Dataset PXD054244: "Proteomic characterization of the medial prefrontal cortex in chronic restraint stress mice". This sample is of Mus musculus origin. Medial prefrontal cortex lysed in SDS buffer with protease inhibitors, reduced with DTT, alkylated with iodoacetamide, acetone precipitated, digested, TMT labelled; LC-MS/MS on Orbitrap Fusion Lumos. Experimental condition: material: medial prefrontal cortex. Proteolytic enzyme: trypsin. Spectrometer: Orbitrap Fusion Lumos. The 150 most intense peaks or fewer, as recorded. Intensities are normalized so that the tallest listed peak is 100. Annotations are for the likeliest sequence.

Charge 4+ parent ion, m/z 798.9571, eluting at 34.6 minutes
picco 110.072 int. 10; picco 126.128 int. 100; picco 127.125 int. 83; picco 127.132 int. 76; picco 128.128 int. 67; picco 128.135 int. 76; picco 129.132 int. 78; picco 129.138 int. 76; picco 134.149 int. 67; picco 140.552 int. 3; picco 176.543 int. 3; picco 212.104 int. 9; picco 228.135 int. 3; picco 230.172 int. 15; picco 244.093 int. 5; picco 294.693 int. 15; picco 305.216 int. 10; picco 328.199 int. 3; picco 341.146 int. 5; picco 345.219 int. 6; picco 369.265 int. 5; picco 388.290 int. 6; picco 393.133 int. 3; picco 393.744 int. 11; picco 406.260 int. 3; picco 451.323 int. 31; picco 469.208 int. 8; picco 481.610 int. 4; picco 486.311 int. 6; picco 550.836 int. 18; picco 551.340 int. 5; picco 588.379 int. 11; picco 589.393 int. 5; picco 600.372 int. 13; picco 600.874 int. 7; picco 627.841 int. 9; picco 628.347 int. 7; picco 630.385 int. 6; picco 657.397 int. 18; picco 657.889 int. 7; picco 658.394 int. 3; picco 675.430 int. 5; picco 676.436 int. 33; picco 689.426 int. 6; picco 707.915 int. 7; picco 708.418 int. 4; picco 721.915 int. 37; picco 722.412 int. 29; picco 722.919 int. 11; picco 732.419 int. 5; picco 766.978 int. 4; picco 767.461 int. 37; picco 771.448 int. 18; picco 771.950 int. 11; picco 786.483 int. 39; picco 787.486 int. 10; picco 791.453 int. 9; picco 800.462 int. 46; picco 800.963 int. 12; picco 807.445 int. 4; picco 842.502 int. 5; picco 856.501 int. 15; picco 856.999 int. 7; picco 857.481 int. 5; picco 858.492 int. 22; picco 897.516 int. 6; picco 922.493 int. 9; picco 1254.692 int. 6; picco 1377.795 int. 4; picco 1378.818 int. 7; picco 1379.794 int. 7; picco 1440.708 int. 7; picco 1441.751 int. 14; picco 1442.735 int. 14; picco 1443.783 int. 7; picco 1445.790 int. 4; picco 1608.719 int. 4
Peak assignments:
* 451.32 = y1 +K[TMTpro]
* 588.38 = y2 +H
* 294.69 = y2++
* 689.43 = y3 +T
* 345.22 = y3++
* 786.48 = y4 +P
* 393.74 = y4++
* 1254.69 = y8
* 627.84 = y8++
* 369.27 = b1++ +[TMTpro]-K[TMTpro]
* 486.31 = b3++ +AY
* 550.84 = b4++ +E
* 600.37 = b5++ +V
* 657.40 = b6++ +N
* 721.92 = b7++ +E
* 771.45 = b8++ +V
* 856.50 = b10++ +GI
* 897.52 = y5-NH3
* 791.45 = b9-NH3++
* 212.10 = internal NP
* 228.14 = internal LN
* 244.09 = internal NE
* 341.15 = internal PNE
* 469.21 = internal PNEQ
* 110.07 = imm. H
* 305.22 = cleaved tag
* 126.13 = tag reporter
* 127.13 = tag reporter
* 127.13 = tag reporter
* 128.13 = tag reporter
* 128.14 = tag reporter
* 129.13 = tag reporter
* 129.14 = tag reporter
* 134.15 = tag reporter
* 551.34 = b4++ isotope
* 600.87 = b5++ isotope
* 628.35 = y8++ isotope
* 722.41 = b7++ isotope
* 722.92 = b7++ 2nd isotope
* 771.95 = b8++ isotope
* 787.49 = y4 isotope
* 857.00 = b10++ isotope
Peptide candidates:
1. [TMTpro]-K[TMTpro]AYEVNEVGILNPNEQPTHK[TMTpro] - 99%
PTMs: a TMTpro tag on the N-terminus, a TMTpro tag on K1 and a TMTpro tag on K20
Chemical formula: C124[13C]21H233N31[15N]6O42
Share of listed intensity explained: 76%
Cleavages seen: 13 of 19
Species: Mus musculus
Measured neutral mass: 3191.799 Da